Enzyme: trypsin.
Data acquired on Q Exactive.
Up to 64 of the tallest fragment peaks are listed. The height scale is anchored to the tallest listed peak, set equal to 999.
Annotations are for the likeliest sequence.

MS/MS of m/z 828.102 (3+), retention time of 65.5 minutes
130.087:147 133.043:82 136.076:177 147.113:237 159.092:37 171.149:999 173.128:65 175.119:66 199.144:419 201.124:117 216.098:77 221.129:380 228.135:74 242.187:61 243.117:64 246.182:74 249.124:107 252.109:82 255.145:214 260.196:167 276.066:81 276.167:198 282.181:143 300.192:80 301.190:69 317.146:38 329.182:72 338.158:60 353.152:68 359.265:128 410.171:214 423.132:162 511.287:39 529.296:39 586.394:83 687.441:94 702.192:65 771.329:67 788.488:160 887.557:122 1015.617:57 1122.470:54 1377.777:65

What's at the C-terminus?
Lysine, symbol K.

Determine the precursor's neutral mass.
Subtract 1.00728 from the m/z and multiply the result by 3: 2481.284 Da.

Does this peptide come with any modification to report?
Yes. Modification list: carbamidomethylation on C5.

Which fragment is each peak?
130.09 y1-NH3, 133.04 immonium C(cam), 147.11 y1, 171.15 a2, 173.13 internal VT-CO, 199.14 b2, 201.12 internal VT, 216.10 internal NT, 221.13 internal TF-CO, 228.14 internal QV, 242.19 y2-H2O, 249.12 internal TF, 252.11 internal HN, 260.20 y2, 276.07 internal C[+57.0215]D, 282.18 b3-H2O, 300.19 b3, 317.15 internal TTGG, 329.18 internal QVT, 359.27 y3, 423.13 internal FC[+57.0215]D, 586.39 y6, 687.44 y7, 788.49 y8, 887.56 y9, 1015.62 y10, 1377.78 y13

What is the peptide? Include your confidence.
VVTFC[+57.0215]DFVHNTFQVTTGGIVLK, high

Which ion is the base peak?
m/z 171.149, ion a2, the first 2 residues (VV), charge 1+, minus CO.

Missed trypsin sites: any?
No missed cleavages.